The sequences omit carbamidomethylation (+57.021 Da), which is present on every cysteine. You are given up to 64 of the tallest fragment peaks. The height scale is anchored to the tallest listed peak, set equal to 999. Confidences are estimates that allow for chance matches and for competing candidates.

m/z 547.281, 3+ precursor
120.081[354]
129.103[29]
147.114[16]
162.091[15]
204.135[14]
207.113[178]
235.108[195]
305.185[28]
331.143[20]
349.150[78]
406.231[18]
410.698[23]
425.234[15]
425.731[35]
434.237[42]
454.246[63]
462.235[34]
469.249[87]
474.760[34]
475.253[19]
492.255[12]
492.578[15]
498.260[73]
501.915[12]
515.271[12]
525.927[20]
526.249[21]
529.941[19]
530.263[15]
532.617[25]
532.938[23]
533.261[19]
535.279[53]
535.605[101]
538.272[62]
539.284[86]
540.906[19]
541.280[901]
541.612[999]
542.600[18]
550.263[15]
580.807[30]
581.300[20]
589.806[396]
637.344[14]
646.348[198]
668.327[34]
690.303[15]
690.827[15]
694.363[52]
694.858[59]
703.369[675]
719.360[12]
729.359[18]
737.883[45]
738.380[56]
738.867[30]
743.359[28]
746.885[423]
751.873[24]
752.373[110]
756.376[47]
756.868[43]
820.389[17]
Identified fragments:
147.114 → y1 +K
204.135 → y2 +G
305.185 → y3 +T
406.231 → y7++
474.760 → y8++ +H
539.284 → y9++ +E
589.806 → y10++ +T
646.348 → y11++ +L
703.369 → y12++ +N
469.249 → y12+++
746.885 → y13++ +S
498.260 → y13+++
235.108 → b2 +FS
349.150 → b3 +N
462.235 → b4 +L
550.263 → b9++
668.327 → b11++ +VH
129.103 → y1-H2O
637.344 → y11-H2O++
694.363 → y12-H2O++
694.858 → y12-NH3++
737.883 → y13-H2O++
331.143 → b3-H2O
207.113 → a2
541.280 → prec-H2O+++
120.081 → immonium F
541.612 → prec-H2O+++ M+1
738.380 → y13-H2O++ M+1
Best hit: FSNLTEHNRVHTGK, 0.99
PTMs: none
Neutral mass: 1638.821 Da
Residues whose order the peaks leave open: N8-R9, V10-H11

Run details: Sample conditions: run type: standard. Ion dissociation was performed by HCD. These are synthetic peptides, not a digest.